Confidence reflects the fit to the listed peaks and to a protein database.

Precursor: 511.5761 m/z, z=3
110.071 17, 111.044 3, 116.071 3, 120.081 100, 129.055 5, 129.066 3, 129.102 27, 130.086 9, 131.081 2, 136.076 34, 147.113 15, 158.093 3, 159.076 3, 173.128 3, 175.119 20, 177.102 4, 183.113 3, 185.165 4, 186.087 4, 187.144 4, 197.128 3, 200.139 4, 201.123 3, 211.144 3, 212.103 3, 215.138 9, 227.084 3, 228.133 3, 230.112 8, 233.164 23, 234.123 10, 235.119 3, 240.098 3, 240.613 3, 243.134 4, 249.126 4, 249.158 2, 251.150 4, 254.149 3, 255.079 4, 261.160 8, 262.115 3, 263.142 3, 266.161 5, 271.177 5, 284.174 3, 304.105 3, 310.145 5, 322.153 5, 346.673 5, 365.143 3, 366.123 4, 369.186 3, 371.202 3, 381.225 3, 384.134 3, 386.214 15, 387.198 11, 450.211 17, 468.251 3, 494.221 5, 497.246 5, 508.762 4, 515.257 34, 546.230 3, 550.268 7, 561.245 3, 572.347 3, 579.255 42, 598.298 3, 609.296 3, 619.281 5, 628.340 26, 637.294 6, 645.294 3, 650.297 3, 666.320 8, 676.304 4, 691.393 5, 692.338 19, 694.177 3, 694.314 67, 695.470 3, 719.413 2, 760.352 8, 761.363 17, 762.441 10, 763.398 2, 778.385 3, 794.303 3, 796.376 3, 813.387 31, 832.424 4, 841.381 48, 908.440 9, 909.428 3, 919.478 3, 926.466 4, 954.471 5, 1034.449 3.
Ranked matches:
1. RTEYSGFLEQM[+15.9949]R 0.99
Modified residues: oxidation on M11
Chemical formula: C65H101N19O22S
Calculated monoisotopic mass: 1531.7089 Da
Precursor mass error: -1.6 ppm
Explained intensity: 63%
Bond coverage: 8 of 11
Neutral mass: 1531.706 Da
Residues the ladder does not order: R1-E3, Y4-S5
Labelled peaks: 175.119 = y1, 322.153 = y2, 450.211 = y3, 579.255 = y4, 692.338 = y5, 346.673 = y5^2, 387.198 = b3, 637.294 = b5, 694.314 = b6, 841.381 = b7, 954.471 = b8, 158.093 = y1-NH3, 386.214 = y3-CH4SO, 515.257 = y4-CH4SO, 561.245 = y4-H2O, 628.340 = y5-CH4SO, 369.186 = b3-H2O, 619.281 = b5-H2O, 310.145 = b5-H2O^2, 676.304 = b6-H2O, 609.296 = a5, 666.320 = a6, 813.387 = a7, 926.466 = a8, 215.138 = int(LE-CO), 233.164 = int(FL-CO), 243.134 = int(LE), 261.160 = int(FL), 120.081 = F immonium, 136.076 = Y immonium

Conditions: The sample analysed here came from Maribacter sp. MAR_2009_72. The study asks how particle-associated Maribacter strains degrade laminarin without a canonical polysaccharide utilization locus. Maribacter sp. MAR_2009_72 was grown on limiting casamino acids alone or with added laminarin, glucose or galactose, in triplicate cultures, and whole-cell proteomes were compared. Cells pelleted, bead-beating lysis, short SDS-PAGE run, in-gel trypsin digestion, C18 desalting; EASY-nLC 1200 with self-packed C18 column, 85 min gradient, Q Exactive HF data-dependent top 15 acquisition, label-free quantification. Recorded for this sample: strain: MAR_2009_72 (DSM 29384); material: cells; medium: HaHa_100V with 0.3 g/L casamino acids; treatment: galactose; dose: 2 g/L; time: harvest at OD600 0.25. enzyme=trypsin. The instrument in this experiment was Q Exactive HF; ions were fragmented by HCD.